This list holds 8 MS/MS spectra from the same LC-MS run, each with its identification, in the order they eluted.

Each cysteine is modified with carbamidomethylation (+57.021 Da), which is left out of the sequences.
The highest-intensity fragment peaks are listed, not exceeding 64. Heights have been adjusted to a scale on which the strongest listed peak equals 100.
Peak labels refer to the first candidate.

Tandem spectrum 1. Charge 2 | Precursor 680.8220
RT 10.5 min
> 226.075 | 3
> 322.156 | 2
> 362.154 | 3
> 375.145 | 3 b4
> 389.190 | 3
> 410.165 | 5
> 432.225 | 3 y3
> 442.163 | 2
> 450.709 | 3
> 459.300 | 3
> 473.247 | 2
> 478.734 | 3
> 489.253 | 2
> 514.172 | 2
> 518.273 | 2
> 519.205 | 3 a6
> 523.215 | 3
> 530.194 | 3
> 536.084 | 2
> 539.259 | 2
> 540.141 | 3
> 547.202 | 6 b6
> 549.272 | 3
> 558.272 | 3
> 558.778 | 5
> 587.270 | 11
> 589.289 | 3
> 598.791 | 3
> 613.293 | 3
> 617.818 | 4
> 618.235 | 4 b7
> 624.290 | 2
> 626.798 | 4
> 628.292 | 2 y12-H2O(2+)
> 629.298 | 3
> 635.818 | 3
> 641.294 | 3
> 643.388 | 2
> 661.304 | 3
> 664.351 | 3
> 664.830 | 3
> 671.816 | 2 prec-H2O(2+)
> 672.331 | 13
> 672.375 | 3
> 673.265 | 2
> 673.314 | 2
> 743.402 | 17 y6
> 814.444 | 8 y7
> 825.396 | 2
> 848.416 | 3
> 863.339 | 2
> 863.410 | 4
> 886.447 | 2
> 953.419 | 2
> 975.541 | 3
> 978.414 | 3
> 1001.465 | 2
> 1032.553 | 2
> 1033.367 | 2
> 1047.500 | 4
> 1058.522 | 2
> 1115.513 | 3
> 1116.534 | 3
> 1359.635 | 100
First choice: STDAGDAPTLEQR
Confidence in the match: 90%
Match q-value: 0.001; Precursor neutral mass: 1359.629 Da

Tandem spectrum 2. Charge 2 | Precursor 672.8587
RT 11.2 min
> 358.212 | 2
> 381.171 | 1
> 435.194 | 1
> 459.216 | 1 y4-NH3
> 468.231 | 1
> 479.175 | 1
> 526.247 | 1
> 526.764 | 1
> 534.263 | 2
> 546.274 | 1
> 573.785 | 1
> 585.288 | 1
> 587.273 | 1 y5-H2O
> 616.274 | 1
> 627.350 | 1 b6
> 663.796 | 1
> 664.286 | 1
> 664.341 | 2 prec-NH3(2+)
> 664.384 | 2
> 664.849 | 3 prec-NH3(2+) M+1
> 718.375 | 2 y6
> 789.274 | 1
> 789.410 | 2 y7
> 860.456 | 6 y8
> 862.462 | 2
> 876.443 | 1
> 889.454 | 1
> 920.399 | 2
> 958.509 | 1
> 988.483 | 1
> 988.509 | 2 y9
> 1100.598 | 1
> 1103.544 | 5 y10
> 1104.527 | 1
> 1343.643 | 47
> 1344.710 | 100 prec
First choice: KLDQAALETEAR
Confidence in the match: 90%
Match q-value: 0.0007; Precursor neutral mass: 1343.703 Da

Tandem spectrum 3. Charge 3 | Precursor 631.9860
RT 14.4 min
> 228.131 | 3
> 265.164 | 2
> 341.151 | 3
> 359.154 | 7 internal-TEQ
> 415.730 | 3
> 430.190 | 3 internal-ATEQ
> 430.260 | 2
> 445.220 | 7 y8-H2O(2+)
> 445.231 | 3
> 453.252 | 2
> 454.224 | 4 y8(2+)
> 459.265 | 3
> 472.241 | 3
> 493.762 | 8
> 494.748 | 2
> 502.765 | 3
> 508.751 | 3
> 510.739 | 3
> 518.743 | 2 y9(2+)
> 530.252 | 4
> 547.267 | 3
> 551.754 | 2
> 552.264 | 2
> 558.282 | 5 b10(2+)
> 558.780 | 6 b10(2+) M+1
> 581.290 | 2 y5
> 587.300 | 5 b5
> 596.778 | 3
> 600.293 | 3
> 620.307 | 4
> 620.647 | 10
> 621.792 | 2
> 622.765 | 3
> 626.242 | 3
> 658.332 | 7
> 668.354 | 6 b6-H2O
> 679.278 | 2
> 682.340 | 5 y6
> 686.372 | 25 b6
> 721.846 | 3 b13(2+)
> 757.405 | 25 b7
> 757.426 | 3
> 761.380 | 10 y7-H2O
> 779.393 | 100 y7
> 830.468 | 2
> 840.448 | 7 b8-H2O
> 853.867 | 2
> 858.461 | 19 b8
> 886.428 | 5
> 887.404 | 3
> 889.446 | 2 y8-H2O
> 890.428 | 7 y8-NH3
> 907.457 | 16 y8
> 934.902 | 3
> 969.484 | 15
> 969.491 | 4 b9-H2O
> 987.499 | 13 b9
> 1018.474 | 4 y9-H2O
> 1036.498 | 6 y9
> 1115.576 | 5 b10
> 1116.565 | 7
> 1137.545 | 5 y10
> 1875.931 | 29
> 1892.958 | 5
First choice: TKEVEVATEQPTEFSAK
Confidence in the match: 99%
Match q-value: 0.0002; Source protein: Aquaporin PIP2-4 (LOC104229290, A0A1U7WNQ1); Precursor neutral mass: 1892.936 Da

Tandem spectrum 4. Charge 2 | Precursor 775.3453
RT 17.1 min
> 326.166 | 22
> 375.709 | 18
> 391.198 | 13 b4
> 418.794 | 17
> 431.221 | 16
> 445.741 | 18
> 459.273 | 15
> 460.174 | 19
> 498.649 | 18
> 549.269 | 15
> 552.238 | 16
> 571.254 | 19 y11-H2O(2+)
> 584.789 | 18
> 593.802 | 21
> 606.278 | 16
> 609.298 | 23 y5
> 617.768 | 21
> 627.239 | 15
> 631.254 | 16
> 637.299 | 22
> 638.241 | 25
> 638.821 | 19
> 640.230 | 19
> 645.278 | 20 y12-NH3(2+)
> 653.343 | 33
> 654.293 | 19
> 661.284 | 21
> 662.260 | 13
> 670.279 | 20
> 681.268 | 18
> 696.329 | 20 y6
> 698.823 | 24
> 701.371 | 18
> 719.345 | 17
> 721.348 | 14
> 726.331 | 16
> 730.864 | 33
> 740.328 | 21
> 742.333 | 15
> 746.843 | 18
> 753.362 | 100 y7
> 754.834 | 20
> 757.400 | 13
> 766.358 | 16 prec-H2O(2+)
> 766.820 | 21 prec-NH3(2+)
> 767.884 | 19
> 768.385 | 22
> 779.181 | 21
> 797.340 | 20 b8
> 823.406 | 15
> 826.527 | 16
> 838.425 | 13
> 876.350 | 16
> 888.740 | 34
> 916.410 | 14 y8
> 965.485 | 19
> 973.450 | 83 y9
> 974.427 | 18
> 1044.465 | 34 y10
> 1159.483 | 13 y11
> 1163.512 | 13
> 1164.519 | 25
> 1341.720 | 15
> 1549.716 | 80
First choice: VGSFDAGYGSSIM[Oxidation]SR
Confidence in the match: 99%
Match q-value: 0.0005; Precursor neutral mass: 1548.676 Da

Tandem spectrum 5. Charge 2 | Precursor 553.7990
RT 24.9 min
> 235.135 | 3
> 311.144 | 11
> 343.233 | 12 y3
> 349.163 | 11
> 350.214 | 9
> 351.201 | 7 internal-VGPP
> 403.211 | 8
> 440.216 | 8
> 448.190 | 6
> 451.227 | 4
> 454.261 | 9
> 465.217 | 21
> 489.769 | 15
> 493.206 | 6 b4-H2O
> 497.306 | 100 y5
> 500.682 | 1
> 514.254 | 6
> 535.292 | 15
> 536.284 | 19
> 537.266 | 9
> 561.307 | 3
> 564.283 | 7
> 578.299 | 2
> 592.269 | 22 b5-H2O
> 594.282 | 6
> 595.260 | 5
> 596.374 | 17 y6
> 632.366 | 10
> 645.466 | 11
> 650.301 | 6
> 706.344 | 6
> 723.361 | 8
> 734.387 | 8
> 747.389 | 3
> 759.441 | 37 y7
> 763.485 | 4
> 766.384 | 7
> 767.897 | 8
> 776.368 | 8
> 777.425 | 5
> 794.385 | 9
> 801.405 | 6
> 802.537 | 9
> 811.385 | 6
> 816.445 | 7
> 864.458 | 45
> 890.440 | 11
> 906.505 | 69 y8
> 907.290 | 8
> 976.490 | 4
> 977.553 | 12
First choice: EAFYVGPPVK
Confidence in the match: 99%
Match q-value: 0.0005; Precursor neutral mass: 1105.583 Da

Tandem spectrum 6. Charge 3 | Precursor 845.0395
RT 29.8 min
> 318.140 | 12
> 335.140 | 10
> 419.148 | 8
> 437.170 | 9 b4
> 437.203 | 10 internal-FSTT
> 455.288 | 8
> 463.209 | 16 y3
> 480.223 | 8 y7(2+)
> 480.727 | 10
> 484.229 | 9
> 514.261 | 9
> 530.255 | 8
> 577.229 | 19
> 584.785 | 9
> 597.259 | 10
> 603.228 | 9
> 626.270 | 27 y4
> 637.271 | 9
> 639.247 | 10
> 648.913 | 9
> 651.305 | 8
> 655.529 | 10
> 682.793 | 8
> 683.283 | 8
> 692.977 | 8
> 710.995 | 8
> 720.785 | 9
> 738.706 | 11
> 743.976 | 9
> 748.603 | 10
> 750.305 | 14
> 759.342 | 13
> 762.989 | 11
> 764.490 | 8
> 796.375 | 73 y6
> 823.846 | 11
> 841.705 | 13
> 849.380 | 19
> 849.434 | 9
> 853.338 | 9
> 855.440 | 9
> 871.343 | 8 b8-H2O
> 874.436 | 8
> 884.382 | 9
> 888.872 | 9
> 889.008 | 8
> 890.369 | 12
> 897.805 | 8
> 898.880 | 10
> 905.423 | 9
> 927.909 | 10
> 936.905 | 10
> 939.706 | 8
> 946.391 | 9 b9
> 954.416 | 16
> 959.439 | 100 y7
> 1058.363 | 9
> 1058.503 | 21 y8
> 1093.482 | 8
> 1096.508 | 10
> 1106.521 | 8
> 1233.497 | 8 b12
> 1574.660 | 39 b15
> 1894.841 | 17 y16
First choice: DSFSTTSYGDATNQVYGLYQCR
Confidence in the match: 90%
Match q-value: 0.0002; Source protein: Cysteine-rich repeat secretory protein 55-like (LOC107827691, A0A1S4DAB9); Precursor neutral mass: 2532.097 Da

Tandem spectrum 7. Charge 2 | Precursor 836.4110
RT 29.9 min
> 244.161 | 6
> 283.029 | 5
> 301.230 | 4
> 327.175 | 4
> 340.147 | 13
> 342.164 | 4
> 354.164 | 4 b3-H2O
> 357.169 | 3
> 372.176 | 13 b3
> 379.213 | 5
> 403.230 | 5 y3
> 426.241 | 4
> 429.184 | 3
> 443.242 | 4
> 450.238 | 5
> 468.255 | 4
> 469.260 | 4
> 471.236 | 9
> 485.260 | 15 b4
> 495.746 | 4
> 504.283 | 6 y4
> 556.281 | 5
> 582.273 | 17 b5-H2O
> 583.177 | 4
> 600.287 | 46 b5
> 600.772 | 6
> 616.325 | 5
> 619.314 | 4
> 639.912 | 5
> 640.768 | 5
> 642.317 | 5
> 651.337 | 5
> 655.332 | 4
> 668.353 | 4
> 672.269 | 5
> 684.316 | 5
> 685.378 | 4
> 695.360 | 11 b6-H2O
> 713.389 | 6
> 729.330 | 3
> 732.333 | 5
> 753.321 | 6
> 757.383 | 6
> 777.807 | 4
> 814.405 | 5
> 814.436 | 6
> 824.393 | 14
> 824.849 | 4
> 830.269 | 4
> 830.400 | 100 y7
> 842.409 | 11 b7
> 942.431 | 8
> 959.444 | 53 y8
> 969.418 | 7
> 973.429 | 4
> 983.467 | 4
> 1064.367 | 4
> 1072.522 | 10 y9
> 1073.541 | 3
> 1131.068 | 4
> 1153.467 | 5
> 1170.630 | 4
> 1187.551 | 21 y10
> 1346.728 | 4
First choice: EIEIDIEPNDTIDR
Confidence in the match: 99%
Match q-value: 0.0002; Source protein: Ubiquitin-NEDD8-like protein RUB2 (LOC104249754, A0A1U7YZI3); Precursor neutral mass: 1670.807 Da

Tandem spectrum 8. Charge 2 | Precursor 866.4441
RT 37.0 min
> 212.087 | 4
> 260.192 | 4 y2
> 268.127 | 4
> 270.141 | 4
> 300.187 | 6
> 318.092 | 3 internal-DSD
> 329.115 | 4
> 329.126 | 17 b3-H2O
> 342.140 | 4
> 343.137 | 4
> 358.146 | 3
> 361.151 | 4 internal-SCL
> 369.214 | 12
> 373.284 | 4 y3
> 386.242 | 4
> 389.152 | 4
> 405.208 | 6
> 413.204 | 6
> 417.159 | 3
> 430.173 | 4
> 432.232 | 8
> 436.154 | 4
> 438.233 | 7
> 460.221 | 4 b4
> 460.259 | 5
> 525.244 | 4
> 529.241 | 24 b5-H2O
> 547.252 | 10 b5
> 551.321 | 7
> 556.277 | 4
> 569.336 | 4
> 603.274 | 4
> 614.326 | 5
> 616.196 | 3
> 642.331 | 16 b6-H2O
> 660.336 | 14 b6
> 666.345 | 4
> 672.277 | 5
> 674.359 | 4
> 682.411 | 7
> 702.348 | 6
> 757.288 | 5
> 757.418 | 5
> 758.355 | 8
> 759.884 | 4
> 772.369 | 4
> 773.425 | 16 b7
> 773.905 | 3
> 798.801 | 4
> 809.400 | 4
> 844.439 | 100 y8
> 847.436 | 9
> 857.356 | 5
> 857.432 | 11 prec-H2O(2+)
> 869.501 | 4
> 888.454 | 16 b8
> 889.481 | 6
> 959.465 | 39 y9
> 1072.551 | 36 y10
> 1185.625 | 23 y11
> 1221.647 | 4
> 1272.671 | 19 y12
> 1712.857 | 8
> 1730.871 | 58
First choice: VSCLSIIDPGDSDIIK
Confidence in the match: 90%
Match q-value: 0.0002; Precursor neutral mass: 1730.874 Da

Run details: The sample was prepared from Nicotiana benthamiana. Sample details: material: leaf; treatment: TurboID-EYFP-p14 (bait); extract: streptavidin enrichment of biotinylated proteins; dose: 200 µM biotin; time: 40 h post-infiltration plus 6 h biotin; method: timsTOF Pro 2, DDA. Digested with trypsin.